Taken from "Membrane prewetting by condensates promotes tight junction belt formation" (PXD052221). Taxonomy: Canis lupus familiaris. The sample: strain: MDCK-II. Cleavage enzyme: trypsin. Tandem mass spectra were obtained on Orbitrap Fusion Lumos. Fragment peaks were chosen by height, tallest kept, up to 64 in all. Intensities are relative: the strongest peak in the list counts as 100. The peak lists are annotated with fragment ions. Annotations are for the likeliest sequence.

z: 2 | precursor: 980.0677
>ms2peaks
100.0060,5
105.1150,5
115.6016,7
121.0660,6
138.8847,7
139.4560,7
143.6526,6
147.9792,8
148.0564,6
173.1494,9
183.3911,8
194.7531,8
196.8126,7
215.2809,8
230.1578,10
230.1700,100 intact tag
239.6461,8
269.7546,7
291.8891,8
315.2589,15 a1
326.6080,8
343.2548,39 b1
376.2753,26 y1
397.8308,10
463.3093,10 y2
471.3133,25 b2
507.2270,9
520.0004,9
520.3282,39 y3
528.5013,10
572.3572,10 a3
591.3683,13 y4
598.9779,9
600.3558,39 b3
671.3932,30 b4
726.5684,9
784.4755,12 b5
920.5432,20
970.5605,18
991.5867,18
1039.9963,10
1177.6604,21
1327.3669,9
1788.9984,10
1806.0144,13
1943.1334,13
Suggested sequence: [TMT6plex]-LQEALGQAGASLAGSK[TMT6plex]
Est. probability: 0.99
Competing matches: -
Intensity explained: 52% | Backbone bonds with an ion: 9 of 15 | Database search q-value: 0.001 | Protein match: Tyrosine-protein phosphatase non-receptor type 23 (PTPN23, A0A8C0SPS3) | Observed mass: 1958.121 Da